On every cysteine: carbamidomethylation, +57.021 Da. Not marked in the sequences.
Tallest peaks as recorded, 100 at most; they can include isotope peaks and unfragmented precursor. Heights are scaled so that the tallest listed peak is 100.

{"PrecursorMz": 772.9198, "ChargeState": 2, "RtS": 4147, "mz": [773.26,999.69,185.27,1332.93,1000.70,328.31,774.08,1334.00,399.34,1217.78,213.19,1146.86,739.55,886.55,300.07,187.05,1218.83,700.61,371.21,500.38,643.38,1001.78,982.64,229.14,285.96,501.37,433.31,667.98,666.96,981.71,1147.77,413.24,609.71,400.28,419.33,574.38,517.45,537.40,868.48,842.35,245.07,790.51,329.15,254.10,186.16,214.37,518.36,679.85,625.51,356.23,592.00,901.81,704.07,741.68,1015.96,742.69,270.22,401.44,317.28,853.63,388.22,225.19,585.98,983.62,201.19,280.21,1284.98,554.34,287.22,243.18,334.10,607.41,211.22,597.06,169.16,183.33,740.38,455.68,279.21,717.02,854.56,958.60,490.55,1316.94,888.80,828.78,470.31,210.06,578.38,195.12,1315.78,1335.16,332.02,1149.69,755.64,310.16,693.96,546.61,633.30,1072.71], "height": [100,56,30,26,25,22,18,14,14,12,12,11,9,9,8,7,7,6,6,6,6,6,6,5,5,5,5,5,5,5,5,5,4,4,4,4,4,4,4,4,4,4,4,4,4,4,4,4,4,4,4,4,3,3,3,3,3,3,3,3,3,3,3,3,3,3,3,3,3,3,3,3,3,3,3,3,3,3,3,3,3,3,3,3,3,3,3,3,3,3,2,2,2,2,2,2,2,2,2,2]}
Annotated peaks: 633.30 y5, 999.69 y8, 500.38 y8^2, 1146.86 y9, 1217.78 y10, 1332.93 y11, 666.96 y11^2, 213.19 b2, 328.31 b3, 399.34 b4, 643.38 b6, 1284.98 b11, 243.18 y2-H2O, 981.71 y8-H2O, 982.64 y8-NH3, 1315.78 y11-NH3, 195.12 b2-H2O, 310.16 b3-H2O, 625.51 b6-H2O, 185.27 a2, 300.07 a3, 371.21 a4, 400.28 b4+i, 983.62 y8-NH3+i, 1000.70 y8+i, 1147.77 y9+i, 1218.83 y10+i, 1334.00 y11+i
Sequence: VIDAFPIRKEDEL
Certainty: 0.99
Mods: none; Calculated monoisotopic mass: 1543.8246 Da; Error: +0.3 ppm; Explained intensity: 45%; Cleavages seen: 7 of 12; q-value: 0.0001; Measured neutral mass: 1543.825 Da

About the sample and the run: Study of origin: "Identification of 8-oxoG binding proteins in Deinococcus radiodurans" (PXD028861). The sample material stems from Deinococcus radiodurans R1 = ATCC 13939 = DSM 20539. The protein sample was treated with trypsin for digestion. Fragmentation was carried out by HCD. Fragment tolerance: 0.5 m/z.